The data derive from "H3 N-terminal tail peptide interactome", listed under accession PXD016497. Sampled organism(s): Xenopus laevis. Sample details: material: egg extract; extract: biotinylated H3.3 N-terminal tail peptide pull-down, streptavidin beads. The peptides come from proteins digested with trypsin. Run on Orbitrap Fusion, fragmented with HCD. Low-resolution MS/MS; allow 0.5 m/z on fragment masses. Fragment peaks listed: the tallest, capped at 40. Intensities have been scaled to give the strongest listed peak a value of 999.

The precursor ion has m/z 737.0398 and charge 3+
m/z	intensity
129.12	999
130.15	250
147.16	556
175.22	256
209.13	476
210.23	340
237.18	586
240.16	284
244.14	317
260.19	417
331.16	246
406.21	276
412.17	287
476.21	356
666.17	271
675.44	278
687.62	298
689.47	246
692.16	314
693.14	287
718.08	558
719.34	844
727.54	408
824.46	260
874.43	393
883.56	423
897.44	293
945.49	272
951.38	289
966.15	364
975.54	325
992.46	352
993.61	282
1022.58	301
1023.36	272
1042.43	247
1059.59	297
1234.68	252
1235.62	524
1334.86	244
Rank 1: MQALHELQAQNADNEQKIK - confident, 99%
PTMs: none
Elemental formula: C92H153N29O32S
Precursor error: +0.8 ppm
Share of listed intensity explained: 36%
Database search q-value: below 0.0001
Precursor neutral mass: 2208.098 Da
Residues the ladder does not order: M1-A3, H5-L7, D13-I18
Peaks accounted for:
* 129.12 = y1-H2O
* 147.16 = y1
* 883.56 = y15++
* 260.19 = b2 or y2
* 874.43 = y7
* 476.21 = b8++
* 975.54 = y17++ or b17++
* 1022.58 = b9
* 1059.59 = y9
* 951.38 = b8
* 412.17 = b7++
* 945.49 = y8
* 331.16 = b3